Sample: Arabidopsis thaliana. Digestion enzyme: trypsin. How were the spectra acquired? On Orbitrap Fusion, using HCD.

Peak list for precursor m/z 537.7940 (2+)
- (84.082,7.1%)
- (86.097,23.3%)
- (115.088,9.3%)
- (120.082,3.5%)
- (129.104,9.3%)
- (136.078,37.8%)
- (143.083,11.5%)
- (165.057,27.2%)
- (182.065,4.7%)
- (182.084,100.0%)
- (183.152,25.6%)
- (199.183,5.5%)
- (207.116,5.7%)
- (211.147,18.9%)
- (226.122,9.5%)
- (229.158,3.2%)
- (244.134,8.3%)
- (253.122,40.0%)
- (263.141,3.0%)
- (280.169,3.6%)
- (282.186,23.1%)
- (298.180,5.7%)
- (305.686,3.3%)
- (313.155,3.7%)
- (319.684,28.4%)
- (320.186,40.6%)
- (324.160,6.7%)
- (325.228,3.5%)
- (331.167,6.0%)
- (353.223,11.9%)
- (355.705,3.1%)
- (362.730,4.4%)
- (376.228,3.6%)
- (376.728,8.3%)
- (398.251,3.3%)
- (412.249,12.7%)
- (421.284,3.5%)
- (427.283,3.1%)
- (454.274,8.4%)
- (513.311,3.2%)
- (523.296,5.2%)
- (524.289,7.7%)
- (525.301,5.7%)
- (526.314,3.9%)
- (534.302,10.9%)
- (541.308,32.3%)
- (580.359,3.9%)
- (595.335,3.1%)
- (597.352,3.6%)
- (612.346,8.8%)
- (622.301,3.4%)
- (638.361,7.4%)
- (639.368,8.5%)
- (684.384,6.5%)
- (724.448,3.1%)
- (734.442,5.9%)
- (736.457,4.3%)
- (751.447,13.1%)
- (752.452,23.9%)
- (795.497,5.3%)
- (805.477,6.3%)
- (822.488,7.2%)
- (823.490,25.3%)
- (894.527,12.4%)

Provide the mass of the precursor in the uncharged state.
The neutral mass is 1073.573 Da, from (m/z − 1.00728) × 2.

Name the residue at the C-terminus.
Tyrosine, written Y.

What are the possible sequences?
DKSPLPIAAY - near certain, 99%

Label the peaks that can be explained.
y1 = 182.084, y2 = 253.122, y3 = 324.160, y5 = 534.302, b2 = 244.134, b3 = 331.167, b5 = 541.308, b6 = 638.361, b6^2 = 319.684, b7 = 751.447, b7^2 = 376.228, b8 = 822.488, b2-H2O = 226.122, b3-H2O = 313.155, b5-H2O = 523.296, a5 = 513.311, int(AA-CO) = 115.088, int(AA) = 143.083, int(PL-CO) = 183.152, int(PL) = 211.147, int(SPL-H2O) = 280.169, int(PIA) = 282.186, int(SPL) = 298.180, int(PIAA) = 353.223, immonium K-NH3 = 84.082, immonium L/I = 86.097, immonium Y = 136.078

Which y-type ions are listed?
y1, y2, y3 and y5.